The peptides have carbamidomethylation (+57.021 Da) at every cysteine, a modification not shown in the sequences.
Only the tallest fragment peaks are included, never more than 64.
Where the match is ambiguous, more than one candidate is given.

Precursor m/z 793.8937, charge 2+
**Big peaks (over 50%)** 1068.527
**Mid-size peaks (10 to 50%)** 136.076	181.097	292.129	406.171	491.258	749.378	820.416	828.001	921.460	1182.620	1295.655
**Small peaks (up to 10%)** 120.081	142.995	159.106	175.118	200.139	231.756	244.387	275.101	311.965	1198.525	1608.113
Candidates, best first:
1. YQNIFTAMQAMIR | 99%
Mods: none
Formula: C70H111N19O19S2
Error: -1.0 ppm
Intensity explained: 78%
Bond coverage: 7 of 12
Precursor neutral mass: 1585.773 Da
Fragment annotation: y1+ = 175.12, y6+ = 749.38, y7+ = 820.42, y8+ = 921.46, y9+ = 1068.53, y11+ = 1295.66, b2+ = 292.13, b3+ = 406.17, b2-NH3+ = 275.10, immonium F = 120.08, immonium Y = 136.08

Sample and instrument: The sample under study is from Homo sapiens. Experimental condition: run type: fraction series; strain: Hep3B; material: cells; health: hepatocellular carcinoma; method: Q Exactive, data-dependent LC-MS/MS; fraction: fraction 22. Ions fragmented via HCD.